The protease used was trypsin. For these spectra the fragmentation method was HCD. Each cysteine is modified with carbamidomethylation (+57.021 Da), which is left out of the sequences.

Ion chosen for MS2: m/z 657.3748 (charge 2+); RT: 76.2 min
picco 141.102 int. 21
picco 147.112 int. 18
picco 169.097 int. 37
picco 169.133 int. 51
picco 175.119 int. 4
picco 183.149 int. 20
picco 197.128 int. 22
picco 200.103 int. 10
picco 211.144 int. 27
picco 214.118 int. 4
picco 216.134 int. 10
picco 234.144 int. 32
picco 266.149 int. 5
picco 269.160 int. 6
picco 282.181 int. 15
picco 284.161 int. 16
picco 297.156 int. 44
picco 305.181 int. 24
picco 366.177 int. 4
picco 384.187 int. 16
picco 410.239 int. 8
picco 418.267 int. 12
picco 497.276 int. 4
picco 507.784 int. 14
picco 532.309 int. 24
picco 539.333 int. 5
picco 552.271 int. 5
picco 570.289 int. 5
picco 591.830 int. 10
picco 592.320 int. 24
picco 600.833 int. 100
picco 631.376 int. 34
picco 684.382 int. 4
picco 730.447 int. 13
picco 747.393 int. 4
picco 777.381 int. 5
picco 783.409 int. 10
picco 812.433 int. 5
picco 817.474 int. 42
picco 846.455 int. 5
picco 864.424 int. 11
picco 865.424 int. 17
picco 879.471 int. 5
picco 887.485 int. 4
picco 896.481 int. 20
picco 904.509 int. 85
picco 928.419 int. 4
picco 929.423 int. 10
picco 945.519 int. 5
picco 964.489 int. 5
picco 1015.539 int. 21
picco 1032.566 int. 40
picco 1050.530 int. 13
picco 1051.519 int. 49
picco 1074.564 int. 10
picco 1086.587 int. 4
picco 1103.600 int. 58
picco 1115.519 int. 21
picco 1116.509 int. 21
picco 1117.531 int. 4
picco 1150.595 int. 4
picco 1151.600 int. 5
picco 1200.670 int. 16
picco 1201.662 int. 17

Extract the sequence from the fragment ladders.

Taking the precursor at m/z 657.3748 with its charge of 2+, we get a neutral mass of 1312.735 Da.

y series | from C-terminus | start H2O + H+ (19.018):
y1 147.112: +128.094 = K
y2 234.144: +87.032 = S
y3 305.181: +71.037 = A
y4 418.267: +113.086 = L/I
y5 532.309: +114.042 = N
y6 631.376: +99.067 = V
y7 730.447: +99.071 = V
y8 817.474: +87.027 = S
y9 904.509: +87.035 = S
y10 1032.566: +128.057 = Q
y11 1103.600: +71.034 = A
Intact peptide (MH+) less the final y ion: 210.14 = possibly L/I + P (order not shown)

b series, read from the N-terminus, beginning at a proton (1.007):
b2 211.144: +210.137 = possibly L/I + P (order not shown)
b3 282.181: +71.037 = A
b4 410.239: +128.058 = Q
b5 497.276: +87.037 = S
b? 896.481: +399.205 = a gap that this step does not resolve

What the steps support is <210.137>AQSSVVNLASK; they leave the rest open. L = Leu or Ile.

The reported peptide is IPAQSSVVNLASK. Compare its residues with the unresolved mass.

210.137 Da is IP, whose residues add up to 210.137.
The peptide's calculated mass is 1312.735 Da.

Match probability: 0.99
Identified fragments: PA-CO internal (141.102) | y1+ (147.112) | PA internal (169.097) | a2+ (183.149) | AQ internal (200.103) | b2+ (211.144) | VN internal (214.118) | y2-H2O+ (216.134) | y2+ (234.144) | b3+ (282.181) | PAQ internal (297.156) | y3+ (305.181) | PAQS internal (384.187) | b4+ (410.239) | y4+ (418.267) | b5+ (497.276) | y10-H2O++ (507.784) | y5+ (532.309) | PAQSSV internal (570.289) | y12-H2O++ (591.830) | y12-NH3++ (592.320) | y12++ (600.833) | y6+ (631.376) | y7+ (730.447) | y8+ (817.474) | y9-NH3+ (887.485) | b9+ (896.481) | y9+ (904.509) | y10-NH3+ (1015.539) | y10+ (1032.566) | y11-NH3+ (1086.587) | y11+ (1103.600)